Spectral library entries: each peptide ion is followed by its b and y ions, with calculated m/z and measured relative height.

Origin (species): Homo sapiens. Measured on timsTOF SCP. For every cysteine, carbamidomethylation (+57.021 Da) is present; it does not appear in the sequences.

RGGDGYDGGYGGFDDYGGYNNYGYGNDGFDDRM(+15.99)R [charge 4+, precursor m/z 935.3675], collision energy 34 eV
271.151	48	b3
361.149	83	b7²⁺
456.703	46	y7²⁺
478.255	46	y3
499.702	50	b10²⁺
687.771	70	b14²⁺
721.290	36	b7
745.284	57	b15²⁺
778.311	43	b8
791.323	57	y13²⁺
826.816	100	b16²⁺
835.333	12	b9
883.838	20	b18²⁺
912.399	12	y7
998.396	67	b10
1055.418	12	b11

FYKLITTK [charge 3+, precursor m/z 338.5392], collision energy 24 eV
311.139	58	b2
349.208	58	y3
462.292	62	y4
575.376	100	y5
703.471	78	y6

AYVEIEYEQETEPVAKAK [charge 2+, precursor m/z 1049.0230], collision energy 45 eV
334.176	58	b3
346.245	100	y3
417.282	41	y4
463.219	56	b4
516.350	54	y5
576.303	53	b5
613.403	48	y6
843.493	34	y8
1100.595	28	y10
1229.637	42	y11

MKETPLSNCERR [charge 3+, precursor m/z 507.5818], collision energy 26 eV
260.143	29	b2
310.650	36	y4²⁺
331.220	20	y2
389.185	22	b3
411.188	4	y6²⁺
467.730	20	y7²⁺
490.233	32	b4
516.256	100	y8²⁺
566.780	41	y9²⁺
631.301	83	y10²⁺
695.349	17	y11²⁺
700.370	23	b6
1031.505	28	y8

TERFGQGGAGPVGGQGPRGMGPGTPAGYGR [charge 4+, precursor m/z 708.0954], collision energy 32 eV
231.098	48	b2
310.661	51	y6²⁺
361.185	57	y7²⁺
387.199	38	b3
388.688	39	b7²⁺
395.204	42	y3
417.199	44	b8²⁺
452.225	48	y4
452.717	55	b9²⁺
481.228	31	b10²⁺
523.262	25	y5
529.754	61	b11²⁺
534.267	29	b4
591.289	19	b5
607.799	58	b13²⁺
620.315	46	y6
687.341	11	y14²⁺
715.852	46	y15²⁺
719.347	46	b6
721.363	32	y7
728.850	33	b16²⁺
776.369	23	b7
778.384	18	y8
779.881	41	y16²⁺
808.392	25	y17²⁺
833.390	30	b8
836.902	100	y18²⁺
875.437	13	y9
883.938	37	b19²⁺
886.436	25	y19²⁺
904.427	38	b9
932.458	17	y10
934.963	32	y20²⁺
949.458	34	b20²⁺
961.449	25	b10
963.474	58	y21²⁺
977.969	5	b21²⁺
1027.503	25	y23²⁺
1055.006	27	b23²⁺
1056.014	38	y24²⁺
1120.520	13	y12

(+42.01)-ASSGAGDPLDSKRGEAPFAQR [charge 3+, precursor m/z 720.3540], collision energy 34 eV
288.119	70	b3
345.140	51	b4
374.215	63	y3
416.178	73	b5
473.199	29	b6
516.273	96	y9²⁺
521.283	90	y4
580.320	79	y10²⁺
588.226	38	b7
618.336	53	y5
623.836	100	y11²⁺
671.323	82	b14²⁺
681.350	73	y12²⁺
685.279	22	b8
689.373	26	y6
737.892	66	y13²⁺
786.418	70	y14²⁺
843.932	99	y15²⁺
872.442	62	y16²⁺
907.961	67	y17²⁺
936.472	26	y18²⁺
979.988	60	y19²⁺
1023.504	39	y20²⁺

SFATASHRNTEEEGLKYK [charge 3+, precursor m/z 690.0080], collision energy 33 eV
235.108	19	b2
306.145	67	b3
310.176	40	y2
407.193	36	b4
438.271	21	y3
565.262	31	b6
608.377	31	y5
666.302	71	b12²⁺
737.419	35	y6
759.334	58	b14²⁺
795.897	20	y13²⁺
815.876	69	b15²⁺
831.416	45	y14²⁺
866.462	37	y7
879.924	47	b16²⁺
881.940	8	y15²⁺
917.458	100	y16²⁺
1096.552	43	y9

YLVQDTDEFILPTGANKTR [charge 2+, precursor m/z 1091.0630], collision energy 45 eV
376.223	100	b3
504.282	43	b4
518.305	32	y4
589.342	84	y5
619.309	55	b5
720.356	55	b6
747.411	64	y7
835.383	66	b7
844.464	73	y8
957.548	74	y9
964.426	55	b8
1070.632	62	y10
1337.662	69	b11
1461.770	36	y13